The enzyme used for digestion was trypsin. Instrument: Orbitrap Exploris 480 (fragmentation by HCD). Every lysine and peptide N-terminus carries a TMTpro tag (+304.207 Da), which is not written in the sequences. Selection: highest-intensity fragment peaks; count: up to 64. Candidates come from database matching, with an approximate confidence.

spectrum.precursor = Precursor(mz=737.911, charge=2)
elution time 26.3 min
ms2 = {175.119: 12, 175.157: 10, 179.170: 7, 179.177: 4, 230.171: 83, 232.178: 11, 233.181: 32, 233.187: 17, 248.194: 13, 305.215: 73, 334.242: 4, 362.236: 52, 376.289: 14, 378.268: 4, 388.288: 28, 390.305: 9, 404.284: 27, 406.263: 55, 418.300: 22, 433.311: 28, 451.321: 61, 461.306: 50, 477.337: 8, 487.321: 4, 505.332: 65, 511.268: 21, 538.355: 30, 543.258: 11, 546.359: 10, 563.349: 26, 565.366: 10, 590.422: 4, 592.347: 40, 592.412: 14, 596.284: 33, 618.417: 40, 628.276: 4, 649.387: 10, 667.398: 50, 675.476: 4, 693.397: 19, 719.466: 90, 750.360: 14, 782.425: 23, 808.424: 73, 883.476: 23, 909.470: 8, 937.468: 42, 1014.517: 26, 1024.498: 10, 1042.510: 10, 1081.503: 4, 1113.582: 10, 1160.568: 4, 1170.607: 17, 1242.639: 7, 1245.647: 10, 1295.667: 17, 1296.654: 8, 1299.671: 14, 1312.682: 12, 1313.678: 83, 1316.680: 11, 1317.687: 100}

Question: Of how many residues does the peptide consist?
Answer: 8 residues long.

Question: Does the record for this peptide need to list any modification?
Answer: No, none.

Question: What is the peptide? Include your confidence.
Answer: GVMTDESK
Posterior probability: 99%

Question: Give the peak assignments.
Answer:
305.215,intact tag
334.242,a1+
362.236,b1+
433.311,a2+
451.321,y1+
461.306,b2+
538.355,y2+
592.347,b3+
649.387,y3-H2O+
667.398,y3+
693.397,b4+
782.425,y4+
808.424,b5+
883.476,y5+
909.470,a6+
937.468,b6+
1014.517,y6+
1024.498,b7+
1113.582,y7+

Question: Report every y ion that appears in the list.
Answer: y1, y2, y3, y4, y5, y6 and y7.

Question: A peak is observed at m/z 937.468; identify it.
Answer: The signal at m/z 937.468 is annotated b6+: the first 6 residues (GVMTDE), charge 1+.